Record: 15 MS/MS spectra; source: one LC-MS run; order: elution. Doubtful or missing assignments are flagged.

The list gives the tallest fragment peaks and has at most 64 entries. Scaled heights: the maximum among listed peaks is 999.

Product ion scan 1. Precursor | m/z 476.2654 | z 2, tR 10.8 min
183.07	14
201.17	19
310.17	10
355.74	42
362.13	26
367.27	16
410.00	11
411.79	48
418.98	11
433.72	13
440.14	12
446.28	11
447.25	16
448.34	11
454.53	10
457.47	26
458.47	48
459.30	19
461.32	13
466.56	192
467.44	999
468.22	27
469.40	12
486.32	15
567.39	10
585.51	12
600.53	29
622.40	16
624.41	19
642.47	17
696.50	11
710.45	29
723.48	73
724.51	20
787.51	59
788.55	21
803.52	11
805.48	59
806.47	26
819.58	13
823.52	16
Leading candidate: EVTRVGYK (firm, 99%)
Calculated mass: 950.5185 Da
Precursor mass error: -2.4 ppm
Explained intensity: 58%
Fragment annotation:
- y(7) 2+, 411.79
- precursor-H2O 2+, 467.44
- y(6), 723.48
- y(6) isotope, 724.51
- b(7)-H2O, 787.51

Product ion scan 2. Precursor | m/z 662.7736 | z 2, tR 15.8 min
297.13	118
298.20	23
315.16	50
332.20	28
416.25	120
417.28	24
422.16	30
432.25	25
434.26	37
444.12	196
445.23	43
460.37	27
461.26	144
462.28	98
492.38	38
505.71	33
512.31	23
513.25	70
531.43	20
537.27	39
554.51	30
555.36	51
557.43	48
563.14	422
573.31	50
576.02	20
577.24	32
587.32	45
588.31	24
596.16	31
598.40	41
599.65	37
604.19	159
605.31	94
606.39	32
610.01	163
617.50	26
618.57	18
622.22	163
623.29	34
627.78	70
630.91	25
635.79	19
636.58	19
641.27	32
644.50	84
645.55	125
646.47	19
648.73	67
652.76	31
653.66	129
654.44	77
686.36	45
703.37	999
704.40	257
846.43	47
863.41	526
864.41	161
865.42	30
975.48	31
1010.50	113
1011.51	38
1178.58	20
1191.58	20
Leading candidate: EANFC[Carbamidomethyl]PNC[Carbamidomethyl]GQK (firm, 99%)
Calculated mass: 1323.5336 Da
Precursor mass error: -0.7 ppm
Explained intensity: 67%
Fragment annotation:
- b(3)-H2O, 297.13
- b(3), 315.16
- y(3), 332.20
- y(7) 2+, 432.25
- a(4), 434.26
- b(4)-H2O, 444.12
- b(4), 462.28
- y(4), 492.38
- y(8) 2+, 505.71
- y(9) 2+, 563.14
- y(10) 2+, 598.40
- b(5)-H2O, 604.19
- b(5), 622.22
- b(5) isotope, 623.29
- precursor-H2O 2+, 653.66
- y(6)-NH3, 686.36
- y(6), 703.37
- y(6) isotope, 704.40
- y(7)-NH3, 846.43
- y(7), 863.41
- y(7) isotope, 864.41
- b(8)-H2O, 975.48
- y(8), 1010.50
- y(8) isotope, 1011.51

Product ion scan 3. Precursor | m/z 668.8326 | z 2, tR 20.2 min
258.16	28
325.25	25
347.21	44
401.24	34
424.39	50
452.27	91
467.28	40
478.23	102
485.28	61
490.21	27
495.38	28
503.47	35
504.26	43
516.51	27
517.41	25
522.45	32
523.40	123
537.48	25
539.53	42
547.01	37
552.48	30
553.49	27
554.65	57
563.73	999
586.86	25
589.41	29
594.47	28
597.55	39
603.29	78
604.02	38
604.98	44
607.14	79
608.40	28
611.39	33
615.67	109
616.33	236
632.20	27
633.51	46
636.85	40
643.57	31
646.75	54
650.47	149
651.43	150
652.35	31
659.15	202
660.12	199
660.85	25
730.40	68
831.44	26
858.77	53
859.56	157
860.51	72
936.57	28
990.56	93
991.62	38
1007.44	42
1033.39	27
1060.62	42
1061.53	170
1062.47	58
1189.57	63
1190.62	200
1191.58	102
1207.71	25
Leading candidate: LMRVTEQ[Deamidated]MAEK (firm, 99%)
Calculated mass: 1335.6527 Da
Precursor mass error: -1.5 ppm
Explained intensity: 24%
Fragment annotation:
- y(2)-H2O, 258.16
- y(3), 347.21
- b(3), 401.24
- y(4), 478.23
- b(6), 730.40
- a(7), 831.44
- b(7), 859.56
- b(7) isotope, 860.51
- y(8), 936.57
- b(8), 990.56
- b(8) isotope, 991.62
- b(9), 1061.53
- b(9) isotope, 1062.47
- b(10), 1190.62
- b(10) isotope, 1191.58

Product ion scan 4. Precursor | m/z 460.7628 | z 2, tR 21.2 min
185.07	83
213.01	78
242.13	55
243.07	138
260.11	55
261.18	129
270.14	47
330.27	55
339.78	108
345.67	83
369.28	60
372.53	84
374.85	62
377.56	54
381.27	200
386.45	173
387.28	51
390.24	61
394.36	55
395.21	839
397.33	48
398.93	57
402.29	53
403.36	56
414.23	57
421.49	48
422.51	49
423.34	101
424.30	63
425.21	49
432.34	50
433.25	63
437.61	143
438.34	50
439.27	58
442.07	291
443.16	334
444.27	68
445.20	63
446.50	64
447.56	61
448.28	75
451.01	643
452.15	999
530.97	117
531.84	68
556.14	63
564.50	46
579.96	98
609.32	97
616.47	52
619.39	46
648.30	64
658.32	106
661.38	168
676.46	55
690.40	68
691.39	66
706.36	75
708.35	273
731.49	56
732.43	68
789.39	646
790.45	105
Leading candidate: VIREYQI (good, 95%)
Calculated mass: 919.5127 Da
Precursor mass error: -1.8 ppm
Explained intensity: 44%
Fragment annotation:
- a(2), 185.07
- y(2)-H2O, 242.13
- y(2)-NH3, 243.07
- y(2), 260.11
- y(5)-H2O 2+, 345.67
- b(3), 369.28
- b(6) 2+, 395.21
- y(3), 423.34
- precursor-H2O 2+, 452.15
- b(5), 661.38
- y(5)-H2O, 690.40
- y(5), 708.35
- b(6), 789.39
- b(6) isotope, 790.45

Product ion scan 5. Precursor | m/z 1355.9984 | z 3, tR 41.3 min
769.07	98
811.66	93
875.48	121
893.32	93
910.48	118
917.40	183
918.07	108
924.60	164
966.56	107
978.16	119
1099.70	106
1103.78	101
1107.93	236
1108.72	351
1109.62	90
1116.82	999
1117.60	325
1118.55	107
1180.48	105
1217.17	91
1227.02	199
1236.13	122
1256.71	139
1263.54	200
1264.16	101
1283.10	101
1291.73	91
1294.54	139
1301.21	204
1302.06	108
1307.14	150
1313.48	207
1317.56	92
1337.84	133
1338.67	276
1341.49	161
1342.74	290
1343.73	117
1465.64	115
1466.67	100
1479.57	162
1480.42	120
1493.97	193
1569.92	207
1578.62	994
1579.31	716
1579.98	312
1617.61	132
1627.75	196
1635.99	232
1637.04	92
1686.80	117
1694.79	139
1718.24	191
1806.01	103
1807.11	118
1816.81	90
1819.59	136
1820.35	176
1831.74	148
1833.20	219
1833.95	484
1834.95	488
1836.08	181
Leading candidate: LANEGFYDGLTFHRVIPGFVSQGGC[Carbamidomethyl]PHGTGTGGPGYTIK via the M+1 peak (fair, 70%) or LANEGFYDGLTFHRVIPGFVSQ[Deamidated]GGC[Carbamidomethyl]PHGTGTGGPGYTIK (speculative, 5%) or something unlisted (speculative, 25%)
Fragment annotation (first sequence):
- b(14) 2+, 811.66
- y(9)-H2O, 875.48
- y(9) or b(8)-NH3, 893.32
- b(8), 910.48
- y(12), 1108.72
- y(12) isotope, 1109.62
- y(23) 2+, 1116.82
- y(37) 3+, 1294.54
- y(14), 1342.74
- y(14) isotope, 1343.73
- b(13), 1465.64
- b(13) isotope, 1466.67
- b(27) 2+, 1479.57
- y(31) 2+, 1578.62
- y(32) 2+, 1635.99
- b(33) 2+, 1694.79
- a(16), 1806.01
- y(35) 2+, 1819.59
- y(19), 1831.74
- b(16), 1833.95
- b(16) isotope, 1834.95

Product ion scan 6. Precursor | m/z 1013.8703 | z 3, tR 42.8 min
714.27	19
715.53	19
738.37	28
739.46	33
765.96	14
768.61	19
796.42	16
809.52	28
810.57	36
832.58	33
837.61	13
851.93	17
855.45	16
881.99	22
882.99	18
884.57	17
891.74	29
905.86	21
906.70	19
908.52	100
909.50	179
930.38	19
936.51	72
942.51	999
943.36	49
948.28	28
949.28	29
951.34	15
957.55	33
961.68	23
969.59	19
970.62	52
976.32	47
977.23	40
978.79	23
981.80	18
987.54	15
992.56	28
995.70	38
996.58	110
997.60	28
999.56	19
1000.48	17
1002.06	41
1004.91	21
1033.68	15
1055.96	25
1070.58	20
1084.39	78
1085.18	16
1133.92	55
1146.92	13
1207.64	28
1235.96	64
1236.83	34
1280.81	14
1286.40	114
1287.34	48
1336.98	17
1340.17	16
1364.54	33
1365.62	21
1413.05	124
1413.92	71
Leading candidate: NTPGVTGFVGSAGSGSK[Carbamidomethyl]PTPLLPGEAETILK (speculative, 15%) or NTPGVTGFVGSAGSGSKPTPLLPGEAE[Carbamidomethyl]TILK (speculative, 10%) or NTPGVTGFVGSAGSGSKPTPLLPGE[Carbamidomethyl]AETILK (speculative, 10%) or something unlisted (fair, 65%)
Fragment annotation (first sequence):
- y(15) 2+, 832.58
- y(29) 3+, 942.51
- y(18) 2+, 948.28
- y(9), 957.55
- y(23) 2+, 1133.92
- y(25) 2+, 1235.96
- y(26) 2+, 1286.40
- y(29) 2+, 1413.05

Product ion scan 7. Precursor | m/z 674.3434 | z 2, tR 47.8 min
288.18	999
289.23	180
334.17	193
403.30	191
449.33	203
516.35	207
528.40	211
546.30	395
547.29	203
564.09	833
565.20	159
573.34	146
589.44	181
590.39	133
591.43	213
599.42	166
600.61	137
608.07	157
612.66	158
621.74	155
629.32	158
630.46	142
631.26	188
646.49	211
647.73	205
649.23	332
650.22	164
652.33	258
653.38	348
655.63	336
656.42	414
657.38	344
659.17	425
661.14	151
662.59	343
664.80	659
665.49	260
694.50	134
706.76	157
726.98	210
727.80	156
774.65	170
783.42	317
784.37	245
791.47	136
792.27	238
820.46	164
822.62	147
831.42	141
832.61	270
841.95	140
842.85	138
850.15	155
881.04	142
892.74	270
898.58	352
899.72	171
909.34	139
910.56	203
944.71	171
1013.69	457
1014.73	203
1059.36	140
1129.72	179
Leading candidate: GYLDDIPVADIR via the M+1 peak (good, 90%)
Calculated mass: 1345.6878 Da
Explained intensity: 36%
Fragment annotation:
- y(2), 288.18
- b(3), 334.17
- y(3), 403.30
- b(4), 449.33
- b(5)-H2O, 546.30
- b(5) or y(10) 2+, 564.09
- y(5), 573.34
- y(6)-H2O, 652.33
- precursor-H2O 2+, 664.80
- y(7), 783.42
- y(8), 898.58
- y(8) isotope, 899.72
- y(9), 1013.69
- y(9) isotope, 1014.73
- b(10), 1059.36

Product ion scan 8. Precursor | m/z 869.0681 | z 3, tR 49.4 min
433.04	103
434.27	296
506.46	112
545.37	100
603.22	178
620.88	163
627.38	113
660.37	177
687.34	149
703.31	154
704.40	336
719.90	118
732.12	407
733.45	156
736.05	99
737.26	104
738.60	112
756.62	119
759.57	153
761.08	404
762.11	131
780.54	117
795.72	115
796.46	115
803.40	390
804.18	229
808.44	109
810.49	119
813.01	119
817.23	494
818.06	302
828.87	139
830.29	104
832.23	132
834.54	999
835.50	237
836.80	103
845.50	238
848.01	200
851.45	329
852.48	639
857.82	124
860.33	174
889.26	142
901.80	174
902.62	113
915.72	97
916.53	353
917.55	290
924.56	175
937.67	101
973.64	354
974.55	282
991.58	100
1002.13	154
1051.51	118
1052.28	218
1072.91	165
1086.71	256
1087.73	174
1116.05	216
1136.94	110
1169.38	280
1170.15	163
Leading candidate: WFVKPN[Deamidated]DEVDEDDVLAEVQNDK (fair, 70%) or something unlisted (speculative, 30%)
Fragment annotation:
- b(3), 433.04
- y(5), 603.22
- y(6), 732.12
- b(13) 2+, 795.72
- y(7), 803.40
- b(14) 2+, 845.50
- b(15) 2+, 901.80
- y(8), 916.53
- b(16) 2+, 937.67
- b(17) 2+, 1002.13
- b(18) 2+, 1051.51

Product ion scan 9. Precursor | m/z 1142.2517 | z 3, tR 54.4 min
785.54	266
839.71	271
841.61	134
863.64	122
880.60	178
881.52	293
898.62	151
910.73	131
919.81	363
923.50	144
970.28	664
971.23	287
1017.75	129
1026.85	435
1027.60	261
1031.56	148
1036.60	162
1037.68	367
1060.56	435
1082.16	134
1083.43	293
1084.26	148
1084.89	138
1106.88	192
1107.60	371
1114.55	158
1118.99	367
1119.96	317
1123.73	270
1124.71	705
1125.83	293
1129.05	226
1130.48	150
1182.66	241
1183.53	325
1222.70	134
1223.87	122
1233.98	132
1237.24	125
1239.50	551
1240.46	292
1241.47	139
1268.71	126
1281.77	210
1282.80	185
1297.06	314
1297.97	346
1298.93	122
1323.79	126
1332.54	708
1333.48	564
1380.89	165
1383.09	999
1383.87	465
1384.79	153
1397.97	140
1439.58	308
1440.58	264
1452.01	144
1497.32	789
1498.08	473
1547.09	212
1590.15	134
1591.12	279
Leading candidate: MNSVDLTADLQALLTC[Carbamidomethyl]PNVRHN[Deamidated]LSAAQLTEK (speculative, 35%) or MNSVDLTADLQALLTC[Carbamidomethyl]PN[Deamidated]VRHNLSAAQLTEK (speculative, 25%) or MNSVDLTADLQALLTC[Carbamidomethyl]PNVRHNLSAAQ[Deamidated]LTEK (speculative, 15%) or something unlisted (speculative, 25%)
Fragment annotation (first sequence):
- y(16) 2+, 919.81
- y(17) 2+ or b(18)-H2O 2+, 970.28
- y(18) 2+, 1026.85
- b(10), 1060.56
- y(19) 2+, 1083.43
- y(20) 2+, 1118.99
- y(21) 2+, 1183.53
- y(22) 2+, 1239.50
- y(23) 2+, 1297.06
- y(24) 2+, 1332.54
- y(25) 2+, 1383.09
- y(26) 2+, 1439.58
- y(27) 2+, 1497.32
- y(28) 2+, 1547.09

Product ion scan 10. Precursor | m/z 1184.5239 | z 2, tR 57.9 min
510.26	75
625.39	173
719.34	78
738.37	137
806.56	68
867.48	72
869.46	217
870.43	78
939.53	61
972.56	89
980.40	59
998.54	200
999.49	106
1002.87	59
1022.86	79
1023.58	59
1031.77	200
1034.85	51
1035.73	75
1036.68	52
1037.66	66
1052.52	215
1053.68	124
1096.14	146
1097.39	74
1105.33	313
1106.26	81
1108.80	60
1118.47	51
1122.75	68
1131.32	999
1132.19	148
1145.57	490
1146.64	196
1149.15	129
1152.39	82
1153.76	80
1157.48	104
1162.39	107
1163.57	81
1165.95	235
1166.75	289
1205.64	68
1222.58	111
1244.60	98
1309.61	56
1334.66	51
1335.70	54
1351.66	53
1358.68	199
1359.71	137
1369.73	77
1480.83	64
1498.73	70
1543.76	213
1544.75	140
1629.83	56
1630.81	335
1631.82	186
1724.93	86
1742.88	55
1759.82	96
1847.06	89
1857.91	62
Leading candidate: SAFGGTSESGQNVFEMLDSFEK via the M+1 peak (good, 90%)
Calculated mass: 2366.0373 Da
Explained intensity: 53%
Fragment annotation:
- y(4), 510.26
- y(5), 625.39
- b(8)-H2O, 719.34
- y(6), 738.37
- y(7), 869.46
- y(7) isotope, 870.43
- y(8)-H2O, 980.40
- y(8), 998.54
- y(8) isotope, 999.49
- y(19) 2+, 1031.77
- y(20)-H2O 2+, 1096.14
- y(20) 2+, 1105.33
- y(9), 1145.57
- y(9) isotope, 1146.64
- b(13)-NH3, 1205.64
- b(13), 1222.58
- y(10), 1244.60
- b(14)-H2O, 1351.66
- y(11), 1358.68
- y(11) isotope, 1359.71
- b(14), 1369.73
- b(15), 1498.73
- y(13), 1543.76
- y(13) isotope, 1544.75
- b(16), 1629.83
- y(14), 1630.81
- y(14) isotope, 1631.82
- y(15), 1759.82
- y(16), 1847.06
- b(18), 1857.91

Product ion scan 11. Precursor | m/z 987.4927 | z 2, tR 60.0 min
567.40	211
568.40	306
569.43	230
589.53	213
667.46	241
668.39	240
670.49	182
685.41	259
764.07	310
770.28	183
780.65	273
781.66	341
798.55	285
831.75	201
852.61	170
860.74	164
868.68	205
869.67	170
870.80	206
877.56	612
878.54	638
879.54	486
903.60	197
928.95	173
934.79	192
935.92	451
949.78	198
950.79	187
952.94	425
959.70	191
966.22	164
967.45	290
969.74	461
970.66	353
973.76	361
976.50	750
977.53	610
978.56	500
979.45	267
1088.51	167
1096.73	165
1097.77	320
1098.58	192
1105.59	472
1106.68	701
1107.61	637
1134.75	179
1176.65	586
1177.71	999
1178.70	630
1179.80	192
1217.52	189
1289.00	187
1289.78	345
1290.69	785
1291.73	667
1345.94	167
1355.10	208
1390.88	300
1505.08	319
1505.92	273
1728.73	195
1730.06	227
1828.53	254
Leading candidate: Q[Deamidated]EVLDVLAEVC[Carbamidomethyl]QDDIVK (fair, 65%) or something unlisted (speculative, 35%)
Fragment annotation:
- b(5)-H2O, 568.40
- y(5), 589.53
- b(6)-H2O, 667.46
- b(6), 685.41
- b(7)-H2O, 780.65
- b(7), 798.55
- b(8)-NH3, 852.61
- y(7), 877.56
- y(8), 976.50
- y(9)-NH3, 1088.51
- b(10), 1097.77
- b(10) isotope, 1098.58
- y(9), 1105.59
- y(10), 1176.65
- y(11), 1289.78

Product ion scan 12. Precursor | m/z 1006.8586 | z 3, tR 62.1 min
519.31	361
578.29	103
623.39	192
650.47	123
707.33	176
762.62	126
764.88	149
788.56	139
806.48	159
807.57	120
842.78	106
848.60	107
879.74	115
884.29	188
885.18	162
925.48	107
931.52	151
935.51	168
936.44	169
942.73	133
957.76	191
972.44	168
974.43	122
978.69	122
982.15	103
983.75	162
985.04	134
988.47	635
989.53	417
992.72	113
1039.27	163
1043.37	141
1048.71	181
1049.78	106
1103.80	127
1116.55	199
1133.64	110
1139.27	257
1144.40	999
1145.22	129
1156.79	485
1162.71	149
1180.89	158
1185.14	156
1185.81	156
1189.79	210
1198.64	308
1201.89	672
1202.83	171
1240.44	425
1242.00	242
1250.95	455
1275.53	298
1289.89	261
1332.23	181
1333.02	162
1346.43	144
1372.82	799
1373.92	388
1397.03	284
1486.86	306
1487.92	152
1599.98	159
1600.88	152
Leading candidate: DIVIVTTANTDEEARELLTQVGMPFQK (firm, 99%)
Calculated mass: 3017.5380 Da
Precursor mass error: +5.3 ppm
Explained intensity: 35%
Fragment annotation:
- y(4), 519.31
- b(6)-H2O, 623.39
- y(5), 650.47
- y(6), 707.33
- y(7), 806.48
- b(16) 2+, 879.74
- b(17) 2+, 936.44
- b(18)-H2O 2+, 983.75
- b(18) 2+, 992.72
- b(19) 2+, 1043.37
- y(19) 2+, 1103.80
- y(20) 2+, 1139.27
- b(21) 2+, 1156.79
- b(22) 2+, 1185.14
- y(21) 2+, 1189.79
- y(22) 2+, 1240.44
- b(23) 2+, 1250.95
- y(23) 2+, 1289.89
- y(24) 2+, 1346.43
- b(25) 2+, 1372.82

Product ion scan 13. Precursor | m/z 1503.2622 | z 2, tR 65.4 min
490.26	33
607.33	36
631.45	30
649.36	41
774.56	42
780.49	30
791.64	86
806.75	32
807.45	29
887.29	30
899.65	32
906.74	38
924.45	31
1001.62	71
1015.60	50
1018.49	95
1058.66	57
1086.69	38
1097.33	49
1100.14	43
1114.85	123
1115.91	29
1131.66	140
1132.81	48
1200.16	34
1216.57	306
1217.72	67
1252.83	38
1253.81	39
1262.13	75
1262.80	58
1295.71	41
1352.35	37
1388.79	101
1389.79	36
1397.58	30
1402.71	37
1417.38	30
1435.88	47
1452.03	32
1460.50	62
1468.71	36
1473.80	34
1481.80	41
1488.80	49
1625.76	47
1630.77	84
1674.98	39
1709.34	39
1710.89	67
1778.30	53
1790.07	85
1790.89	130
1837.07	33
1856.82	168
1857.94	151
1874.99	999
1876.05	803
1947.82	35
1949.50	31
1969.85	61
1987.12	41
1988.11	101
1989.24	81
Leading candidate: GVLNVPNNPIIPFIEGDGTGPDIWNAASK (good, 90%)
Calculated mass: 3004.5294 Da
Precursor mass error: -6.5 ppm
Explained intensity: 61%
Fragment annotation:
- y(5), 490.26
- a(8), 780.49
- b(8)-NH3, 791.64
- b(10), 1018.49
- y(10), 1058.66
- b(11)-NH3, 1114.85
- b(11)-NH3 isotope, 1115.91
- b(11), 1131.66
- b(11) isotope, 1132.81
- y(12), 1216.57
- y(12) isotope, 1217.72
- y(14), 1388.79
- y(14) isotope, 1389.79
- y(16), 1630.77
- b(16), 1674.98
- b(17), 1790.07
- y(18), 1874.99
- y(18) isotope, 1876.05
- b(20)-H2O, 1987.12
- y(19), 1988.11
- y(19) isotope, 1989.24

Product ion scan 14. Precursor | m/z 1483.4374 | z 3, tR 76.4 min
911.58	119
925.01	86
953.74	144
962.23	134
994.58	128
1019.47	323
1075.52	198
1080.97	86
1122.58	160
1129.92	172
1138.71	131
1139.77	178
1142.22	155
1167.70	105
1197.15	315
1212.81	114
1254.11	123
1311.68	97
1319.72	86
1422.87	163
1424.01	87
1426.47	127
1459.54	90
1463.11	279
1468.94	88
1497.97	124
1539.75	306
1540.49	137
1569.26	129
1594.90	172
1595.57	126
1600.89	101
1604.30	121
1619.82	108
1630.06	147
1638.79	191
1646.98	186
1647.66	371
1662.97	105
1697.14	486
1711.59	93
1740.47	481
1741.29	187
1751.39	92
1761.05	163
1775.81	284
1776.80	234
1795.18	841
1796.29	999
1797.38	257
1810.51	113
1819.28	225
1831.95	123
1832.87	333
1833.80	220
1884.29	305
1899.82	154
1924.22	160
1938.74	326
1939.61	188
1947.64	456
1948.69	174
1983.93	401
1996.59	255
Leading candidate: PETIDQTNASVSQSQQDLIDQLLKPEVQ[Deamidated]ESLTVLVDQLPK (tentative, 45%) or PETIDQTNASVSQSQQDLIDQ[Deamidated]LLKPEVQESLTVLVDQLPK (speculative, 30%) or something unlisted (speculative, 25%)
Fragment annotation (first sequence):
- y(8), 911.58
- y(9)-H2O, 994.58
- y(20) 2+, 1139.77
- y(21) 2+, 1197.15
- y(11), 1212.81
- y(22) 2+ or b(23)-H2O 2+, 1254.11
- y(27) 2+, 1539.75
- y(29) 2+, 1646.98
- y(32) 2+, 1775.81
- b(33) 2+, 1819.28
- y(33) 2+, 1832.87
- y(17), 1924.22

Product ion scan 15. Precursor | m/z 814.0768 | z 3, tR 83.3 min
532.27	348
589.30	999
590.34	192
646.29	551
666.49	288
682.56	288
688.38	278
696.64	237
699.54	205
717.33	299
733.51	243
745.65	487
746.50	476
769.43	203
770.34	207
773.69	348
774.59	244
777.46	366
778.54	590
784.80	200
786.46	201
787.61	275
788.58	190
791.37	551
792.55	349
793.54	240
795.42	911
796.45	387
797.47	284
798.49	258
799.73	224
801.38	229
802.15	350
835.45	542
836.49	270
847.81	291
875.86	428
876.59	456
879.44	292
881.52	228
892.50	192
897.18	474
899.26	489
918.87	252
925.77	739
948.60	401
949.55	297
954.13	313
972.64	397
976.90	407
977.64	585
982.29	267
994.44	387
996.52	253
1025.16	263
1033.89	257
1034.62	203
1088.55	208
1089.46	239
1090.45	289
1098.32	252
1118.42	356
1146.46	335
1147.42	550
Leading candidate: HTSQPADDTLDIPTFLRNR[Deamidated]NK (good, 85%) or HTSQPADDTLDIPTFLR[Deamidated]NRNK (speculative, 10%)
Calculated mass: 2439.2143 Da
Precursor mass error: -2.3 ppm
Explained intensity: 19%
Fragment annotation (first sequence):
- y(4), 532.27
- y(5), 688.38
- b(13) 2+, 696.64
- y(13) 2+, 795.42
- y(6), 801.38
- y(7), 948.60
- y(7) isotope, 949.55
- y(17) 2+, 994.44
- b(19) 2+, 1090.45
- y(9), 1146.46
- b(20) 2+, 1147.42

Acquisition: The biological material was derived from Bacillus subtilis subsp. subtilis str. 168. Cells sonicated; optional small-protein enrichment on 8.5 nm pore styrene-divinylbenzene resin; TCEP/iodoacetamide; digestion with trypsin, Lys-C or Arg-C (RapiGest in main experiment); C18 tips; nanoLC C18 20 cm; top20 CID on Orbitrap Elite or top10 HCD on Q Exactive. Experimental condition: strain: 168 trp+; material: cells (intracellular proteins); extract: Lys-C digest; method: LTQ Orbitrap Elite, CID. Digestion: trypsin. Peptide fragmentation: CID. Fragments were measured at unit resolution, so match them within 0.5 m/z.